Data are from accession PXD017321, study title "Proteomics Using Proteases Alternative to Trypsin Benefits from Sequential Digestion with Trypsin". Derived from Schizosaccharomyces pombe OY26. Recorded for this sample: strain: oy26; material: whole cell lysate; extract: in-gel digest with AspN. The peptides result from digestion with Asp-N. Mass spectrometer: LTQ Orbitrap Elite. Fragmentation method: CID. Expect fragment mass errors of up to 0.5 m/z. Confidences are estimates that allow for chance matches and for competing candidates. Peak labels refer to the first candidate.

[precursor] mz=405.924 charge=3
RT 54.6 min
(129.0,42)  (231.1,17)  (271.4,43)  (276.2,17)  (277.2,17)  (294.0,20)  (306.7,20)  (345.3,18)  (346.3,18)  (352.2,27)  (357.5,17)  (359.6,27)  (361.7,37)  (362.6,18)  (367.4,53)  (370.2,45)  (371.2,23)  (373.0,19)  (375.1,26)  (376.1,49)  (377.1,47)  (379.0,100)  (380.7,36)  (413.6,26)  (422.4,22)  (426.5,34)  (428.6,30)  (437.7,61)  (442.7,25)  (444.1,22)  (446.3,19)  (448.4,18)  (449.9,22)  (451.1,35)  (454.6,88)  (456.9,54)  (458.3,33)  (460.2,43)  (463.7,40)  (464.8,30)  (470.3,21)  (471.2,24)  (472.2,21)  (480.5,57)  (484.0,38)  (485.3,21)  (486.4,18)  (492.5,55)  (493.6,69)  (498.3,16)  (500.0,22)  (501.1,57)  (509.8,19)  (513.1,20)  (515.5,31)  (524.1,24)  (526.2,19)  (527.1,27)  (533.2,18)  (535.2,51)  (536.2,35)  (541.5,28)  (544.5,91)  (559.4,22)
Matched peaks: y2 +FK at 294.0 | y4 +HK at 559.4 | y6 2+ +SI at 380.7 | y8 2+ +IS at 480.5 | y9 2+ +K at 544.5 | b3 +KKI at 370.2 | b9 2+ at 535.2 | b3-H2O at 352.2 | y1-H2O or b2 2+ at 129.0
Possible sequences:
1. KKISSIHKFK - 0.99
Mods: none
Molecular formula: C57H98N16O13
Calculated mass: 1214.7499 Da
Explained intensity: 18%
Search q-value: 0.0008
Source protein: Saccharopine dehydrogenase [NADP(+), L-glutamate-forming] (lys9, O59711)
Protein positions: 300-309
Protein's organism: Schizosaccharomyces pombe
Observed mass: 1214.750 Da
Termini: one end was not made by the enzyme
Stretches of unproven order: S5-I6, H7-K8